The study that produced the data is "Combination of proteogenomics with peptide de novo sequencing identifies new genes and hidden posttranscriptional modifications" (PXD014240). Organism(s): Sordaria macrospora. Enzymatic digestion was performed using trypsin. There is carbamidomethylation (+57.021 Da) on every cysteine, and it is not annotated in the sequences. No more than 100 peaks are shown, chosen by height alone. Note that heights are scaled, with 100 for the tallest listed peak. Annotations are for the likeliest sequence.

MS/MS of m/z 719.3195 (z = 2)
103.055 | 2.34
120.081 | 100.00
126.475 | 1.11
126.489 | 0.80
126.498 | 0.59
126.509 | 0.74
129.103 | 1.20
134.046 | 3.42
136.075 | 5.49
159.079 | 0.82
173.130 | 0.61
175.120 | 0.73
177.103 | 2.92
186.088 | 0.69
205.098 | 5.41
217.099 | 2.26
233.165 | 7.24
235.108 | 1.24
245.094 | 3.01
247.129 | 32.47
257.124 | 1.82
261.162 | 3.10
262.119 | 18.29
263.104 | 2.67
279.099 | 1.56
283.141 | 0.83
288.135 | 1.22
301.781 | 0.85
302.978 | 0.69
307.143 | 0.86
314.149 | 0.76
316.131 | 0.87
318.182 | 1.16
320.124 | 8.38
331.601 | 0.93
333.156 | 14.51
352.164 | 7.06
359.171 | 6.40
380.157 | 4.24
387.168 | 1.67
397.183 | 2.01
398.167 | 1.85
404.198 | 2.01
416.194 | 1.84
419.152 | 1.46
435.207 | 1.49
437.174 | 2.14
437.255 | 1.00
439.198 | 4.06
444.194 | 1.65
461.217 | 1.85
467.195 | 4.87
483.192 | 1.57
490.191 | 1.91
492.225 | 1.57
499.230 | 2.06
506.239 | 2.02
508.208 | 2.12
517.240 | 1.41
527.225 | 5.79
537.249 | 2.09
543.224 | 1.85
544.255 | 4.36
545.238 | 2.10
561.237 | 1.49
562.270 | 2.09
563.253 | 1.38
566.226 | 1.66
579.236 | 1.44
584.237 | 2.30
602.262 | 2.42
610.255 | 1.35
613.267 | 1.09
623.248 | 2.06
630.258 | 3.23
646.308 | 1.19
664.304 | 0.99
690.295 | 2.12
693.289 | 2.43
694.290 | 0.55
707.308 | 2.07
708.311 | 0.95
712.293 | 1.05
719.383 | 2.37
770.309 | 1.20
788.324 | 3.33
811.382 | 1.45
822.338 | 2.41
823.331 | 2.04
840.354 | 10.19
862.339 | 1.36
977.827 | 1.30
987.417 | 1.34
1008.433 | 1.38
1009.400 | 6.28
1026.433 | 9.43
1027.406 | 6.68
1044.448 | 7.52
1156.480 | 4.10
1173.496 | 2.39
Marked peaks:
| m/z | ion |
|---|---|
| 134.046 | y1+ +D |
| 247.129 | y2+ +I |
| 262.119 | b2+ +FN |
| 333.156 | b3+ +A |
| 404.198 | b4+ +A |
| 461.217 | b5+ +G |
| 562.270 | b6+ +T |
| 840.354 | b8+ +YD |
| 987.417 | b9+ +F |
| 1044.448 | b10+ +G |
| 245.094 | b2-NH3+ |
| 316.131 | b3-NH3+ |
| 387.168 | b4-NH3+ |
| 444.194 | b5-NH3+ |
| 544.255 | b6-H2O+ |
| 545.238 | b6-NH3+ |
| 707.308 | b7-H2O+ |
| 822.338 | b8-H2O+ |
| 823.331 | b8-NH3+ |
| 1026.433 | b10-H2O+ |
| 1027.406 | b10-NH3+ |
| 1173.496 | b11-H2O+ |
| 159.079 | internal GT |
| 177.103 | internal FG-CO |
| 186.088 | internal NA |
| 205.098 | internal FG |
| 233.165 | internal FI-CO |
| 235.108 | internal DF-CO |
| 257.124 | internal NAA |
| 261.162 | internal FI |
| 263.104 | internal DF |
| 279.099 | internal YD |
| 314.149 | internal NAAG |
| 318.182 | internal GFI |
| 320.124 | internal DFG |
| 352.164 | internal FGF |
| 467.195 | internal DFGF |
| 483.192 | internal YDFG |
| 120.081 | immonium F |
| 136.075 | immonium Y |
| 708.311 | b7-H2O+ iso1 |
Peptide matches:
1. FNAAGTYDFGFID [99%]
Modified residues: none
Molecular formula: C68H88N14O21
Theoretical neutral mass: 1436.6248 Da
From protein: Putative aspartyl protease (etp, Q870M3)
Position in protein: 279-291
Organism: Sordaria macrospora
Peptide ends: one end was not made by the enzyme